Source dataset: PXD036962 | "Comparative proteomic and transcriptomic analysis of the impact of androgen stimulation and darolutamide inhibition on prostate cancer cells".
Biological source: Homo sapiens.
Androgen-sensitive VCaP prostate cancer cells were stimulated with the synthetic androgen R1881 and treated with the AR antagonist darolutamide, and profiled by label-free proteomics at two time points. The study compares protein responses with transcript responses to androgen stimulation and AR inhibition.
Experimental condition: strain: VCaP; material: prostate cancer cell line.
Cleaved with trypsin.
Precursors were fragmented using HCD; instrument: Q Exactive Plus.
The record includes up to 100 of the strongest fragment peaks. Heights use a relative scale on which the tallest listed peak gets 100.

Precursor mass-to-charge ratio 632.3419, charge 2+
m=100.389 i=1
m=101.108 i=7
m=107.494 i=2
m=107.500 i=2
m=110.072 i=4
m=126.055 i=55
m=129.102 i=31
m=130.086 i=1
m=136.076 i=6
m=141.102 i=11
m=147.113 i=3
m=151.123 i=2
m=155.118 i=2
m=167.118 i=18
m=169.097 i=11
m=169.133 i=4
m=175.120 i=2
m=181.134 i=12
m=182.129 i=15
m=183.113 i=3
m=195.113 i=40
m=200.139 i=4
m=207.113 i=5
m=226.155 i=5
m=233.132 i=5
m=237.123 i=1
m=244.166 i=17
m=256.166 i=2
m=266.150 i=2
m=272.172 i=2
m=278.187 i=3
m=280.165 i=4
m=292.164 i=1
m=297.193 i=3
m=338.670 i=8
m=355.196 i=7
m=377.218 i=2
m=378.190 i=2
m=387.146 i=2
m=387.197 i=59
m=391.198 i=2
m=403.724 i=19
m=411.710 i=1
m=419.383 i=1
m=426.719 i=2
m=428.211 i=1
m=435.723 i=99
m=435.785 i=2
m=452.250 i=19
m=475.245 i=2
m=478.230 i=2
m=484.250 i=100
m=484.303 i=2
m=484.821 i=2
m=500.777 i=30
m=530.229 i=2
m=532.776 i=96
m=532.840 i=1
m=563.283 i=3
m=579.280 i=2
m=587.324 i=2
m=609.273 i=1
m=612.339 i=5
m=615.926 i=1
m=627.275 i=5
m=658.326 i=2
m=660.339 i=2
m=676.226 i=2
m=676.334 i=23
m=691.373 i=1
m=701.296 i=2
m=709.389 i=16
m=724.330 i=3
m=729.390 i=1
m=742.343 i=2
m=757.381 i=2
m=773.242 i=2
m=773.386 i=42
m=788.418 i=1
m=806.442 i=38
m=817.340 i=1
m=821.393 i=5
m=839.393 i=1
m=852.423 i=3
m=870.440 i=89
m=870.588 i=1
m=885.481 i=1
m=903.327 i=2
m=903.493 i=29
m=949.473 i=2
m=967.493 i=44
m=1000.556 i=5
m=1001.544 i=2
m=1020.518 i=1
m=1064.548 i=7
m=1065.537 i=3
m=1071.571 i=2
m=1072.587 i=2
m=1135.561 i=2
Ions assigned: 147.113: y1, 244.166: y2, 391.198: y3, 478.230: y4, 579.280: y5, 676.334: y6, 338.670: y6^2+, 773.386: y7, 387.197: y7^2+, 870.440: y8, 435.723: y8^2+, 967.493: y9, 484.250: y9^2+, 1064.548: y10, 532.776: y10^2+, 200.139: b2, 297.193: b3, 1020.518: b10, 129.102: y1-H2O, 130.086: y1-NH3, 226.155: y2-H2O, 612.339: y6-CH4SO, 658.326: y6-H2O, 709.389: y7-CH4SO, 355.196: y7-CH4SO^2+, 378.190: y7-H2O^2+, 806.442: y8-CH4SO, 852.423: y8-H2O, 403.724: y8-CH4SO^2+, 426.719: y8-H2O^2+, 903.493: y9-CH4SO, 949.473: y9-H2O, 452.250: y9-CH4SO^2+, 475.245: y9-H2O^2+, 500.777: y10-CH4SO^2+, 182.129: b2-H2O, 183.113: b2-NH3, 280.165: b3-NH3, 377.218: b4-NH3, 101.108: a1, 141.102: int AP-CO, 167.118: int PP-CO, 169.097: int AP, 195.113: int PP, 266.150: int APP, 292.164: int PPP, 530.229: int PPTSM[+15.9949]
Best candidate: KAPPPPPTSM[+15.9949]PK [99%]
Modified residues: oxidation on M10 | Chemical formula: C57H94N14O16S | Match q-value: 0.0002 | Order not shown by the fragments: K1-A2